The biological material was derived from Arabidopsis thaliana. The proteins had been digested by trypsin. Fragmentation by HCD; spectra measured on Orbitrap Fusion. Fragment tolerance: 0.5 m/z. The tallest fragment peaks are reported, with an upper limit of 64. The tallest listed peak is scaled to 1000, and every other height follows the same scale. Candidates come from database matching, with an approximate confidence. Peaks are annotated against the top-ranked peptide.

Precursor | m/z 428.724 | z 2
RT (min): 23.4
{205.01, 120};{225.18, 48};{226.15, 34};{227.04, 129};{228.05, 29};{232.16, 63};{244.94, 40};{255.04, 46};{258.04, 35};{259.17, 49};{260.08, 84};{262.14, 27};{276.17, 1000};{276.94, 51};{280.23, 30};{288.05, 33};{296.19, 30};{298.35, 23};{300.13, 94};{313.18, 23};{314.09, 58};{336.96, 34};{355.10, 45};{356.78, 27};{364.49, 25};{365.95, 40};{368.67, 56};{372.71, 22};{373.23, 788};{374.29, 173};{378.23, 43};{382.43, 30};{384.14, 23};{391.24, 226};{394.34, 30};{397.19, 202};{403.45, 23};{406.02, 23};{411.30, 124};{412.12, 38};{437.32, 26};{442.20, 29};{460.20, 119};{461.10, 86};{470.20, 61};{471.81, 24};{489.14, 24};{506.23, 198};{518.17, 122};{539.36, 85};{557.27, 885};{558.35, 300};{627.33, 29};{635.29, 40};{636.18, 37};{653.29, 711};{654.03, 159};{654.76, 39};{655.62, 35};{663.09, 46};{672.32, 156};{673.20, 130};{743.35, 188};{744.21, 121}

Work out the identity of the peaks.
y_2 276.17
y_3 373.23
y_4 460.20
y_5 557.27
y_6 672.32
y_7 743.35
b_3 300.13
b_4 397.19
y_2-NH3 259.17
y_4-H2O 442.20
y_5-H2O 539.36
y_3 M+1 374.29
y_5 M+1 558.35

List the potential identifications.
LADPSPEK (prob. 99%)

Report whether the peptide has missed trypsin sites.
It has none.